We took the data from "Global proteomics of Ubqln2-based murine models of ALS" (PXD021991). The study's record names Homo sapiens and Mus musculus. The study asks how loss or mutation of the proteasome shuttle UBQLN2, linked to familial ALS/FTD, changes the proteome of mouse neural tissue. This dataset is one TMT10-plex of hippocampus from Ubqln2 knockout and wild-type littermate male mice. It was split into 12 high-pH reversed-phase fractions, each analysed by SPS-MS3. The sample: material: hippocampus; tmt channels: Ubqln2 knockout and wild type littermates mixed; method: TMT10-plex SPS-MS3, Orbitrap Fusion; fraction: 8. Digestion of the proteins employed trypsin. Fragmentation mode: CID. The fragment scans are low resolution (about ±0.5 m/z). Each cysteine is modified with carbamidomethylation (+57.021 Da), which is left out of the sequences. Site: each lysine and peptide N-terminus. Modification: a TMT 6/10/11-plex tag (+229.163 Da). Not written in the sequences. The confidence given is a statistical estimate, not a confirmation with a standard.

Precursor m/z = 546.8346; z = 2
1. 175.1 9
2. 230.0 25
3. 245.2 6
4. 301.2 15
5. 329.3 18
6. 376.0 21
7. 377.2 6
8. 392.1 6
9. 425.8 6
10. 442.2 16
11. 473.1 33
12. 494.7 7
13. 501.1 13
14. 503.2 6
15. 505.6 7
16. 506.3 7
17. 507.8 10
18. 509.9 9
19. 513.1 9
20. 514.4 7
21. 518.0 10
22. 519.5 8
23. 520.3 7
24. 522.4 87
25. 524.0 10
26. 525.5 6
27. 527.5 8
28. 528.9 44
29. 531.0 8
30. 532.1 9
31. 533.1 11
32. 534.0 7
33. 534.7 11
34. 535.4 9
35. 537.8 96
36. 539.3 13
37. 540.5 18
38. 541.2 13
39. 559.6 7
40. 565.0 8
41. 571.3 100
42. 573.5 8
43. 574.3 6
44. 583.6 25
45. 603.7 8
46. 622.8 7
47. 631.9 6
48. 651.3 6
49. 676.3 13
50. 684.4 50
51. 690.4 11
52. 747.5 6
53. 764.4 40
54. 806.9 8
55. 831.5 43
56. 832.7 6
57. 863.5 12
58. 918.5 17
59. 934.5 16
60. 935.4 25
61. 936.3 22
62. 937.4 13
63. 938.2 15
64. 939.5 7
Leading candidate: VLELFSR - 0.98
PTMs: only the fixed ones
Protein: N-acetyltransferase domain-containing protein (Nat8f4, Q8CID2)
Location: 17-23
Measured neutral mass: 1091.655 Da
Labelled peaks: y1 (175.1), y4 (522.4), y5 (651.3), y6 (764.4), b1 (329.3), b2 (442.2), b3 (571.3), b4 (684.4), b5 (831.5), b6 (918.5), y2-NH3 (245.2), y3-NH3 (392.1), a1 (301.2), prec-H2O++ (537.8)